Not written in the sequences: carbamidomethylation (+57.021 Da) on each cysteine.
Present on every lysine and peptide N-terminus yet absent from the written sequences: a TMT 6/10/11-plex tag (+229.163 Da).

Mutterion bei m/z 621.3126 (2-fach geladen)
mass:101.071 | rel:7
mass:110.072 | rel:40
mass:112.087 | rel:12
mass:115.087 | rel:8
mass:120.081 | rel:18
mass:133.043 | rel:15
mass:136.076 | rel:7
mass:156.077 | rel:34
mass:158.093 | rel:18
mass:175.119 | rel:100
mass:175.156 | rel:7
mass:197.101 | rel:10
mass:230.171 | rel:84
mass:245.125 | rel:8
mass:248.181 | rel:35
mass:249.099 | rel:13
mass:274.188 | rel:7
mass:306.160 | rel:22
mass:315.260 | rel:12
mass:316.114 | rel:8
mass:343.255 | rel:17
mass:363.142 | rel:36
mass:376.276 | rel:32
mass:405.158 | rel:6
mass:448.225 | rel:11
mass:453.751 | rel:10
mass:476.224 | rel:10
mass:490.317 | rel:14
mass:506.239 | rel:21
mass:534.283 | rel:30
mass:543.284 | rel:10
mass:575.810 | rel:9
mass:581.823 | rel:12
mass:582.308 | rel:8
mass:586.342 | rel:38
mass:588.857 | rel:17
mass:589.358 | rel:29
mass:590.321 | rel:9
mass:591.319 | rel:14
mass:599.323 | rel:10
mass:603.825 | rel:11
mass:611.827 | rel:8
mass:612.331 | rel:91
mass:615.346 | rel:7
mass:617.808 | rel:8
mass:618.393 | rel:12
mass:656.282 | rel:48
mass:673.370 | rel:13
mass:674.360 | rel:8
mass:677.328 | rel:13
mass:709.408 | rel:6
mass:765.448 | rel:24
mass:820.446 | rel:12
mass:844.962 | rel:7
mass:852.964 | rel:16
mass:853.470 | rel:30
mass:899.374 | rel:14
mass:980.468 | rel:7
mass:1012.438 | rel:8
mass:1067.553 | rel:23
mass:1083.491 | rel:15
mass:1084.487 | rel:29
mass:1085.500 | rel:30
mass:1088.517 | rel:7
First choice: LQDSFCSR
Confidence: 99%
Competing matches: none found
Chemical formula: C49[13C]4H85N14[15N]O17S
Error: +2.7 ppm
Share of listed intensity explained: 34%
Bond coverage: 6 of 7
Protein's organism: Rattus norvegicus
Observed mass: 1240.611 Da
Annotated peaks:
mass:101.071 | rel:7 | ion:imm. Q
mass:110.072 | rel:40 | ion:unassigned
mass:112.087 | rel:12 | ion:imm. R-NH3
mass:115.087 | rel:8 | ion:unassigned
mass:120.081 | rel:18 | ion:imm. F
mass:133.043 | rel:15 | ion:imm. C(cam)
mass:136.076 | rel:7 | ion:unassigned
mass:156.077 | rel:34 | ion:unassigned
mass:158.093 | rel:18 | ion:y1-NH3
mass:175.119 | rel:100 | ion:y1
mass:175.156 | rel:7 | ion:unassigned
mass:197.101 | rel:10 | ion:unassigned
mass:230.171 | rel:84 | ion:cleaved tag
mass:245.125 | rel:8 | ion:y2-NH3
mass:248.181 | rel:35 | ion:unassigned
mass:249.099 | rel:13 | ion:unassigned
mass:274.188 | rel:7 | ion:unassigned
mass:306.160 | rel:22 | ion:unassigned
mass:315.260 | rel:12 | ion:a1
mass:316.114 | rel:8 | ion:unassigned
mass:343.255 | rel:17 | ion:b1
mass:363.142 | rel:36 | ion:unassigned
mass:376.276 | rel:32 | ion:unassigned
mass:405.158 | rel:6 | ion:y3-NH3
mass:448.225 | rel:11 | ion:unassigned
mass:453.751 | rel:10 | ion:unassigned
mass:476.224 | rel:10 | ion:unassigned
mass:490.317 | rel:14 | ion:unassigned
mass:506.239 | rel:21 | ion:unassigned
mass:534.283 | rel:30 | ion:unassigned
mass:543.284 | rel:10 | ion:unassigned
mass:575.810 | rel:9 | ion:unassigned
mass:581.823 | rel:12 | ion:unassigned
mass:582.308 | rel:8 | ion:unassigned
mass:586.342 | rel:38 | ion:b3
mass:588.857 | rel:17 | ion:unassigned
mass:589.358 | rel:29 | ion:unassigned
mass:590.321 | rel:9 | ion:unassigned
mass:591.319 | rel:14 | ion:unassigned
mass:599.323 | rel:10 | ion:unassigned
mass:603.825 | rel:11 | ion:unassigned
mass:611.827 | rel:8 | ion:unassigned
mass:612.331 | rel:91 | ion:unassigned
mass:615.346 | rel:7 | ion:unassigned
mass:617.808 | rel:8 | ion:unassigned
mass:618.393 | rel:12 | ion:unassigned
mass:656.282 | rel:48 | ion:y5
mass:673.370 | rel:13 | ion:b4
mass:674.360 | rel:8 | ion:unassigned
mass:677.328 | rel:13 | ion:unassigned
mass:709.408 | rel:6 | ion:unassigned
mass:765.448 | rel:24 | ion:unassigned
mass:820.446 | rel:12 | ion:b5
mass:844.962 | rel:7 | ion:unassigned
mass:852.964 | rel:16 | ion:unassigned
mass:853.470 | rel:30 | ion:unassigned
mass:899.374 | rel:14 | ion:y7
mass:980.468 | rel:7 | ion:b6
mass:1012.438 | rel:8 | ion:unassigned
mass:1067.553 | rel:23 | ion:unassigned
mass:1083.491 | rel:15 | ion:unassigned
mass:1084.487 | rel:29 | ion:unassigned
mass:1085.500 | rel:30 | ion:unassigned
mass:1088.517 | rel:7 | ion:unassigned

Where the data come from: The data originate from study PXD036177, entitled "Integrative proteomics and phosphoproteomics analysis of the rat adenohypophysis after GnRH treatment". Species of origin: Rattus norvegicus. Recorded for this sample: material: adenohypophysis; multiplexed conditions: negative control and GnRH (gonadorelin) treated. Digested with trypsin. Fragmentation by HCD; spectra measured on Q Exactive HF.